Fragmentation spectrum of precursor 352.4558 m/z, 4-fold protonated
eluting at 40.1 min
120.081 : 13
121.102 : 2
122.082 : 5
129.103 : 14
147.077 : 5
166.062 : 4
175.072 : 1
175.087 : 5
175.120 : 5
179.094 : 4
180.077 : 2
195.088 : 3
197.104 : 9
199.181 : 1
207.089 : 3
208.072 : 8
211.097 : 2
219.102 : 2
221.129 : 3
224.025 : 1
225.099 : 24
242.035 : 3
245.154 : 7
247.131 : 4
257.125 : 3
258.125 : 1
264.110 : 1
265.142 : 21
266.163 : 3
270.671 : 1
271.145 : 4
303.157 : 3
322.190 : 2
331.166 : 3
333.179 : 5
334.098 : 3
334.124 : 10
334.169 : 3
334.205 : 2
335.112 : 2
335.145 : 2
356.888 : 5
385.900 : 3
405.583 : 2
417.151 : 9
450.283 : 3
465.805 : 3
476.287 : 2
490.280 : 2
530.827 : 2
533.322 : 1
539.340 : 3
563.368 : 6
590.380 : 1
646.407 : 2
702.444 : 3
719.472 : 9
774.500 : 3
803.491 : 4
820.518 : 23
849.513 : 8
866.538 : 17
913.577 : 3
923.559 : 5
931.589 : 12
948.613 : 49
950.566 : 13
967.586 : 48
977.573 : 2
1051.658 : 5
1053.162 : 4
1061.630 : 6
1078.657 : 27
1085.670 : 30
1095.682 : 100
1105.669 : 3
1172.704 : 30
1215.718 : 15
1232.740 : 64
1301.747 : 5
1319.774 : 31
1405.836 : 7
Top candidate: SSHKTFRIKRF
How sure: 99%
Mods: none | Chemical formula: C64H103N21O15 | Calculated monoisotopic mass: 1405.7943 Da | Error: -0.1 ppm | Share of listed intensity explained: 53% | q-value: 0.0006 | Protein's organism: Homo sapiens | Neutral mass: 1405.794 Da
Fragment assignments:
1095.68 y8
1232.74 y9
967.59 y7
1319.77 y10
1078.66 y8-NH3
225.10 int. SH
866.54 y6
1215.72 y9-NH3
120.08 imm(F)
950.57 y7-NH3
719.47 y5
197.10 int. SH-CO
849.51 y6-NH3
563.37 y4
147.08 a2
702.44 y5-NH3
266.16 int. HK
539.34 y8-H2O²⁺
207.09 int. SH-H2O
450.28 y3
322.19 y2
175.07 b2
533.32 int. KTFR

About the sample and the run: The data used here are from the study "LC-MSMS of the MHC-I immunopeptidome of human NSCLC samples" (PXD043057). This one is from Homo sapiens. Experimental condition: material: lung tumor tissue; clinical group: non-small cell lung carcinoma; extract: MHC class I immunoprecipitation (W6/32), eluted peptides. The peptides were not produced by a protease digestion step. Spectrometer: orbitrap.